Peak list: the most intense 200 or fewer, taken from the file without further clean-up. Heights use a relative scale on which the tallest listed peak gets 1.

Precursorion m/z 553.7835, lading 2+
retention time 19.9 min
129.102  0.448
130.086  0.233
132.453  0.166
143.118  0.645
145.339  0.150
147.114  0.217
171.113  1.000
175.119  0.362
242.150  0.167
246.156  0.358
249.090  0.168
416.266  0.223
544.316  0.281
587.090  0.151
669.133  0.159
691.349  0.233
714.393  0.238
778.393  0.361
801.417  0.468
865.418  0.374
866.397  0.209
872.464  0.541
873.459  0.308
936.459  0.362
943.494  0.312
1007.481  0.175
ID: VAASSM(+15.99)QAVAR
Confidence in the match: 99%
Modifications: oxidation on M6
Elemental formula: C44H79N15O16S
Theoretical neutral mass: 1105.5550 Da
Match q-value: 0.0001
Order taken from the database: A8-V9
Assignments: a2 143.118; b2 171.113; y1 175.119; b3 242.150; y2 246.156; y4 416.266; y5 544.316; y6 691.349; y7-CH4SO 714.393; y7 778.393; y8-CH4SO 801.417; y8 865.418; y9 936.459; y10-CH4SO 943.494; y10 1007.481

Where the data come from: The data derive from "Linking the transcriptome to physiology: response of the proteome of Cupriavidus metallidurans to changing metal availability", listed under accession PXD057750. The sample under study is from Cupriavidus metallidurans CH34. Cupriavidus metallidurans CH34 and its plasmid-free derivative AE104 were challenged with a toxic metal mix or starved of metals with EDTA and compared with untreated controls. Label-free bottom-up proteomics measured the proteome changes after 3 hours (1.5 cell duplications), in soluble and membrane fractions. Experimental condition: medium: Tris-buffered mineral salt medium with sodium gluconate. For digestion, trypsin was used. Recorded with HCD fragmentation (instrument: Orbitrap Exploris 480).